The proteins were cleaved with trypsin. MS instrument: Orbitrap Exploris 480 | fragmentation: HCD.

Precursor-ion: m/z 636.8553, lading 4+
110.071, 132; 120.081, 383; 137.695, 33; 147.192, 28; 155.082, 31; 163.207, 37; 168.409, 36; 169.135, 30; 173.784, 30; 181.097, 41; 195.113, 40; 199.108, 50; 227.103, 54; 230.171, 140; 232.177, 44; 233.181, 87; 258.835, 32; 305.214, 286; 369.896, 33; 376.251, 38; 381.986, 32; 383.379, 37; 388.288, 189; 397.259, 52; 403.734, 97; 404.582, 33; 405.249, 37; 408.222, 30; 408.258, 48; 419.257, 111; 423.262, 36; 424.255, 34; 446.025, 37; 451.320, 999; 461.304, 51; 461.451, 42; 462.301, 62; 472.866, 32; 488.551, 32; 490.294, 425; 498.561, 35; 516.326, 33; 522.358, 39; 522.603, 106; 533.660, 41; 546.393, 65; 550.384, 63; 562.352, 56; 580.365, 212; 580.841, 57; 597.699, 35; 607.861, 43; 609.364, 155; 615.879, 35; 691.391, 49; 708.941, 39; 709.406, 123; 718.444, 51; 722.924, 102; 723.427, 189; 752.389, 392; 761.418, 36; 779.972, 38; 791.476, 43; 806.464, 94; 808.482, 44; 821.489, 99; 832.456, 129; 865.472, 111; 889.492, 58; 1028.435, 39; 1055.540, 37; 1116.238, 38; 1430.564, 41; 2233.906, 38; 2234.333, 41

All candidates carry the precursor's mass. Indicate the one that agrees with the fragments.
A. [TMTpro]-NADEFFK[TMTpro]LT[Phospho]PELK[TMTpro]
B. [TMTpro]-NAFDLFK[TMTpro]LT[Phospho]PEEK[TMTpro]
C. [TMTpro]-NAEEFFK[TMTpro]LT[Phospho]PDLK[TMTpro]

Candidate B.

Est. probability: 99%
Labelled peaks: 120.081 is immonium F, 199.108 is int. PE-CO, 227.103 is int. PE, 305.214 is tag ion, 403.734 is y4(2+), 419.257 is b1, 451.320 is y1, 462.301 is a2, 490.294 is b2, 546.393 is int. K[TMTpro]L, 562.352 is y2-H2O, 580.365 is y2, 609.364 is a3, 691.391 is y3-H2O, 709.406 is y3, 722.924 is b7(2+), 752.389 is b4, 791.476 is y8-H3PO4(2+), 806.464 is y4, 865.472 is b5, 889.492 is y5-H3PO4